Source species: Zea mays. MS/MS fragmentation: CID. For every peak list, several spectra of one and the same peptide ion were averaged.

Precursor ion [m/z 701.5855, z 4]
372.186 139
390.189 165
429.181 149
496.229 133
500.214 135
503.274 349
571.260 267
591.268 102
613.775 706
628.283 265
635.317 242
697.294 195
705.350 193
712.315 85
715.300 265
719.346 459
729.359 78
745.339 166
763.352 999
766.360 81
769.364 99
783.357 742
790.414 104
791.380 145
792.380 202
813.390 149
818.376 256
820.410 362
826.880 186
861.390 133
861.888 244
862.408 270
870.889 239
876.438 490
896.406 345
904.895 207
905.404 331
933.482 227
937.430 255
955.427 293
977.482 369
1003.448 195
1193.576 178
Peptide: HGSFAAGSLSSHSPLESSSTLEMLENK
Reliability: 99%
Modifications: none
Chemical formula: C118H187N33O44S
Backbone bonds with an ion: 13 of 26
Interpreted peaks: 390.189 -> y3, 503.274 -> y4, 763.352 -> y6, 876.438 -> y7, 977.482 -> y8, 792.380 -> y23(3+), 429.181 -> b4, 500.214 -> b5, 571.260 -> b6, 628.283 -> b7, 715.300 -> b8, 613.775 -> b13(2+), 783.357 -> b16(2+), 826.880 -> b17(2+), 372.186 -> y3-18, 745.339 -> y6-18, 697.294 -> b8-18, 861.390 -> b18-18(2+), 904.895 -> b19-18(2+), 955.427 -> b20-18(2+), 861.888 -> b18-18(2+) isotope, 905.404 -> b19-18(2+) isotope